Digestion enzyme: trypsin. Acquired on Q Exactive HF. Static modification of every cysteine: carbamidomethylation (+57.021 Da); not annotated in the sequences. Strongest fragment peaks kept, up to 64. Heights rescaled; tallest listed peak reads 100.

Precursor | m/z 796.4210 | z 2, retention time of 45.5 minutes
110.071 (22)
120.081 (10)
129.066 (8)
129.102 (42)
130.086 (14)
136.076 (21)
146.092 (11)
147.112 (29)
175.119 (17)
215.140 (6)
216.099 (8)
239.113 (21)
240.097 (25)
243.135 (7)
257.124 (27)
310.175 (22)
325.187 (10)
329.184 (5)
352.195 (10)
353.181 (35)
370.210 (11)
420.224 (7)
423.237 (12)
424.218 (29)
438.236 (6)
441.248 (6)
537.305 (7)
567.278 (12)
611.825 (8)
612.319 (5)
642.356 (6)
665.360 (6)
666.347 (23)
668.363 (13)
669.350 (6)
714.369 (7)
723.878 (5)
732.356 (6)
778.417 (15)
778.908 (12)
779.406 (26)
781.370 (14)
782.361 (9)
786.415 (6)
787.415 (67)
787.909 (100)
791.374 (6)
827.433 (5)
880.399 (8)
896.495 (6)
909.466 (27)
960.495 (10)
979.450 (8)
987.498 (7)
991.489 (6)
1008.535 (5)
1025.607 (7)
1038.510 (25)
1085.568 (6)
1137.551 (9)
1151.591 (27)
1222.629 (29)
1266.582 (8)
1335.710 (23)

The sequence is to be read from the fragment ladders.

The precursor m/z of 796.4210 at charge 2+ translates to a neutral mass of 1590.827 Da.

Series: y; read from: C-terminus; start: water plus a proton (19.018):
y1 147.112: +128.094 = K
y2 310.175: +163.063 = Y
y3 438.236: +128.061 = Q
y4 567.278: +129.042 = E
y5 666.347: +99.069 = V
y6 781.370: +115.023 = D
y7 909.466: +128.096 = K
y8 1038.510: +129.044 = E
y9 1151.591: +113.081 = L/I
y10 1222.629: +71.038 = A
y11 1335.710: +113.081 = L/I
Beyond the last y ion, up to the whole peptide (MH+): 256.12 = a mass that would fit Q + Q

Starting from a proton (1.007), the b series reads from the N-terminus:
b2 257.124: +256.117 = a mass that would fit Q + Q
b3 370.210: +113.086 = L/I
b4 441.248: +71.038 = A

Result: <gap 256.117>LALEKDVEQYK, incomplete where a mass is shown. I and L are not distinguished.

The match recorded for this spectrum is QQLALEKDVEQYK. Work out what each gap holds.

256.117: QQ, 256.117 by calculation
Its calculated mass is 1590.825 Da, and the precursor gives 1590.827.

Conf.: confident, 99%
Fragment matches: {"129.10": "y1-H2O", "130.09": "y1-NH3", "136.08": "Imm-Y", "147.11": "y1", "215.14": "internal-LE-CO", "239.11": "b2-H2O", "240.10": "b2-NH3", "243.14": "internal-LE", "257.12": "b2", "310.18": "y2", "352.20": "b3-H2O", "353.18": "b3-NH3", "370.21": "b3", "420.22": "y3-H2O", "423.24": "b4-H2O", "424.22": "b4-NH3", "438.24": "y3", "441.25": "b4", "537.31": "b5-NH3", "567.28": "y4", "611.83": "y10²⁺", "665.36": "b6-H2O", "666.35": "y5", "668.36": "y11²⁺", "714.37": "b12-H2O²⁺", "723.88": "y12-NH3²⁺", "781.37": "y6", "787.42": "parent-H2O²⁺", "787.91": "parent-NH3²⁺", "909.47": "y7", "1008.54": "b9-NH3", "1038.51": "y8", "1151.59": "y9", "1222.63": "y10", "1335.71": "y11"}